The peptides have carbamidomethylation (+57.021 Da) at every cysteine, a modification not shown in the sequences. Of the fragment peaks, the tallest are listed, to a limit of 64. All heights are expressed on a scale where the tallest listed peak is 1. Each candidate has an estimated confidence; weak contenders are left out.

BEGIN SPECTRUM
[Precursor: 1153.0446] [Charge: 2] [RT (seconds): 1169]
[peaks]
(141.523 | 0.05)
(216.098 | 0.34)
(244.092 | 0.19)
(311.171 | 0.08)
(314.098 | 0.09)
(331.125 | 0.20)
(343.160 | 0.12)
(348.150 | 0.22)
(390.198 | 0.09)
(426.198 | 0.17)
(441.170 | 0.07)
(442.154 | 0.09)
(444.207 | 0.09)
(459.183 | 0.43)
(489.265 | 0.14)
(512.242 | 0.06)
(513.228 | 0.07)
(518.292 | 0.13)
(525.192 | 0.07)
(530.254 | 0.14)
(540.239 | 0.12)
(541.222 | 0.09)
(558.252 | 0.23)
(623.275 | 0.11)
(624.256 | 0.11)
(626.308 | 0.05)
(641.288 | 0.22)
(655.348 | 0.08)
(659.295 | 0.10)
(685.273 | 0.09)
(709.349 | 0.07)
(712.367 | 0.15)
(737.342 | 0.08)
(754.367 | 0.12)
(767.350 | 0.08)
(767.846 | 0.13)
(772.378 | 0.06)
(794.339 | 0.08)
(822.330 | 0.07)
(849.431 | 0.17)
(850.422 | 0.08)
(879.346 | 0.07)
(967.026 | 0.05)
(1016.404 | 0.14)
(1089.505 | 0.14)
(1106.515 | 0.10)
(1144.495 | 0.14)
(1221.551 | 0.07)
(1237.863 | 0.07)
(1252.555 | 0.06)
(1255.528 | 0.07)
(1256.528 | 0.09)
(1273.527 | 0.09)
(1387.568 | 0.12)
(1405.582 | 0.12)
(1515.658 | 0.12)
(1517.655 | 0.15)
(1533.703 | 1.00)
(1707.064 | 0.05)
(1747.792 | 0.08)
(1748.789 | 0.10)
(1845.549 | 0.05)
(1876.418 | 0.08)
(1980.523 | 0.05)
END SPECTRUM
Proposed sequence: SQN[Deamidated]QVTIPSQDQEHGHKENK (0.95)
Bond coverage: 13 of 19 | Protein match: Semenogelin-2 (SEMG2, Q02383) | Protein positions: 446-465 | Organism: Homo sapiens
Peak annotations:
  390.20 y3
  518.29 y4
  655.35 y5
  712.37 y6
  849.43 y7
  1106.52 y9
  1221.55 y10
  1533.70 y13
  767.35 y13^2
  216.10 b2
  331.13 b3
  459.18 b4
  558.25 b5
  659.30 b6
  772.38 b7
  1089.51 y9-NH3
  314.10 b3-NH3
  441.17 b4-H2O
  442.15 b4-NH3
  540.24 b5-H2O
  541.22 b5-NH3
  641.29 b6-H2O
  754.37 b7-H2O
  530.25 a5
  244.09 internal QN[Deamidated]
  343.16 internal N[Deamidated]QV
  444.21 internal N[Deamidated]QVT
  685.27 internal PSQDQE
  767.85 y13^2 iso1

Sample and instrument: Sample: Homo sapiens. The sample: clinical group: histologically normal; time: adult; material: prostate; extract: basic reversed-phase peptide fractionation; method: basic reversed-phase fractionation, LTQ Orbitrap Elite; fraction: 15. Proteolysis was carried out with trypsin. The technique used to fragment the peptides was HCD.